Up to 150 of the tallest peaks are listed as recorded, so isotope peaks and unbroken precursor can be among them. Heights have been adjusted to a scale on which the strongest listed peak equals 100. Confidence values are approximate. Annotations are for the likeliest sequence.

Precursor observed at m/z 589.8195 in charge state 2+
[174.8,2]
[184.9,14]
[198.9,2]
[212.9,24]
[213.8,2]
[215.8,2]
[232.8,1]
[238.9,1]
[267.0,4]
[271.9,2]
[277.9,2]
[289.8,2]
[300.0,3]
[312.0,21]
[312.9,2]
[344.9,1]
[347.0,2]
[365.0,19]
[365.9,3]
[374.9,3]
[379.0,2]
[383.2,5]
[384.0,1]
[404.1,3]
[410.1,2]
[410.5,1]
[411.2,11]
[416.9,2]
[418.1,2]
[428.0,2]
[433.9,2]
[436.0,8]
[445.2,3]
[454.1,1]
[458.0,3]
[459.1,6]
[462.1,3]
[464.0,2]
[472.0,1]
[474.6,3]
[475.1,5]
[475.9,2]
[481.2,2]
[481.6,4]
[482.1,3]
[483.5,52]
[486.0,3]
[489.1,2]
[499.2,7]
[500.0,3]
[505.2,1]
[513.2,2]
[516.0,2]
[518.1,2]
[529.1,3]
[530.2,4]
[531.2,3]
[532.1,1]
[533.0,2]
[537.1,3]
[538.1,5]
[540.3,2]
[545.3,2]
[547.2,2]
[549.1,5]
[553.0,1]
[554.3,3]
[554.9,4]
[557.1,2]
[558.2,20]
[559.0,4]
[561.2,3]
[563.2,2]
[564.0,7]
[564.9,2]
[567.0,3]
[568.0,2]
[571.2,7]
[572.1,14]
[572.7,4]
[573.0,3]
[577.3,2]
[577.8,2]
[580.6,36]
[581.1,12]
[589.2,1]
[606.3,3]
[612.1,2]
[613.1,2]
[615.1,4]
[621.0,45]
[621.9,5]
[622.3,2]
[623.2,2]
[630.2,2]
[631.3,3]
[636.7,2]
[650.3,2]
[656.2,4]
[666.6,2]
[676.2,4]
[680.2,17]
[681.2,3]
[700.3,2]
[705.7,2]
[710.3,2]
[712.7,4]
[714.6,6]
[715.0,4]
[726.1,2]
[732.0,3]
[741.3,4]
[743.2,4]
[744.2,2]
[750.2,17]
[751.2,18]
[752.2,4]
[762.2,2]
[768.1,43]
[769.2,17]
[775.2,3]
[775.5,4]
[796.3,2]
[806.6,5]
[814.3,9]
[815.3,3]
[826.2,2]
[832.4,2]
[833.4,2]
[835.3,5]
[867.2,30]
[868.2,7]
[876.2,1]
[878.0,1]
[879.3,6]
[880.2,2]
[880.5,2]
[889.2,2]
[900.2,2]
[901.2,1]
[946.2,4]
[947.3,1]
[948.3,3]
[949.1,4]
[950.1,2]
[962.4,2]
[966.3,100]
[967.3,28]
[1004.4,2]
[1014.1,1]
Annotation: y3+ = 365.0, y4+ = 436.0, y5+ = 549.1, y6+ = 680.2, y7+ = 751.2, y8+ = 879.3, y9+ = 966.3, y9++ = 483.5, b2+ = 212.9, b3+ = 300.0, b4+ = 428.0, b5+ = 499.2, b6+ = 630.2, b7+ = 743.2, b8+ = 814.3, y9-H2O+ = 948.3, b4-NH3+ = 411.2, b5-H2O+ = 481.2, b5-NH3+ = 482.1, a2+ = 184.9, prec-H2O++ = 580.6, y3+ isotope = 365.9, b5+ isotope = 500.0, y6+ isotope = 681.2, b7+ isotope = 744.2, y7+ isotope = 752.2, b8+ isotope = 815.3, y8+ isotope = 880.2, y9+ isotope = 967.3
Assignment: LVSQAMLASMK [0.90]
PTMs: none
Observed mass: 1177.624 Da
Residues whose order the peaks leave open: L1-V2, S9-K11

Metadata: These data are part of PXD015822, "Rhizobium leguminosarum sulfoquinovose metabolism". Sample species: Rhizobium cf. leguminosarum. The peptides result from digestion with trypsin. Tandem mass spectra were obtained on LTQ Orbitrap Elite by means of CID fragmentation. Fragment masses are of low resolution, good to about 0.5 m/z.